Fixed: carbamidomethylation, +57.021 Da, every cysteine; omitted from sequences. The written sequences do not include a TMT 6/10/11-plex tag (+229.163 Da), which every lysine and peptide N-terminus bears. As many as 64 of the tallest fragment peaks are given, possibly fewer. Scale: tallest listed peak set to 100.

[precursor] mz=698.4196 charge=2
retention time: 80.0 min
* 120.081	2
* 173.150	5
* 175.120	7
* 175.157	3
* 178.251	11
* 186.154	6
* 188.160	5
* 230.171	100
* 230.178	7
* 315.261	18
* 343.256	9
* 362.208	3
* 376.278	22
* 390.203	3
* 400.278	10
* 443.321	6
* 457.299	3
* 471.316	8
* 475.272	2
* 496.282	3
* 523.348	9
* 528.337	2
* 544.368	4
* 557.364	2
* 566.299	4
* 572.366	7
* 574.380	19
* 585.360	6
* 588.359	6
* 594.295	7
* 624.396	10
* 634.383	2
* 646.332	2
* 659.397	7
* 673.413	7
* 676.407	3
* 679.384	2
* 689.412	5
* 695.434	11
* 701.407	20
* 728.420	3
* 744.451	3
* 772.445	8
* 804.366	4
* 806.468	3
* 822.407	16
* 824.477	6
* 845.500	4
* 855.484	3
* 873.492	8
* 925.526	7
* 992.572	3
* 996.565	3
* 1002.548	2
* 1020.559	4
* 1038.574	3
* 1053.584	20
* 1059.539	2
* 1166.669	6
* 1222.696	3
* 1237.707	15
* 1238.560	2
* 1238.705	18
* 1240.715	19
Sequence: IGATEATFK, 0.99
PTMs: only the fixed ones
Molecular formula: C58[13C]8H108N12[15N]2O18
Calculated monoisotopic mass: 1394.8175 Da
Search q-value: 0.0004
Species: Desulfitobacterium hafniense
Order not fixed by the main ion series: none
Explained peaks: 120.081 -> F immonium, 230.171 -> intact tag, 315.261 -> a1, 343.256 -> b1, 376.278 -> y1, 400.278 -> b2, 443.321 -> a3, 471.316 -> b3, 523.348 -> y2, 544.368 -> a4, 572.366 -> b4, 624.396 -> y3, 673.413 -> a5, 689.412 -> p-H2O++, 695.434 -> y4, 701.407 -> b5, 744.451 -> a6, 772.445 -> b6, 806.468 -> y5-H2O, 824.477 -> y5, 845.500 -> a7, 855.484 -> b7-H2O, 873.492 -> b7, 925.526 -> y6, 992.572 -> a8, 996.565 -> y7, 1002.548 -> b8-H2O, 1020.559 -> b8, 1053.584 -> y8

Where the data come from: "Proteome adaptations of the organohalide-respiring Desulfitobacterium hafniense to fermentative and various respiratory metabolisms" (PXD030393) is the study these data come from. The biological material was derived from Desulfitobacterium hafniense DCB-2. Sample conditions: strain: DCB-2; material: cells; extract: OFF-Gel peptide fraction; fraction: 06. Proteolysis: trypsin. The instrument was Orbitrap Fusion Lumos, and the fragmentation method was HCD.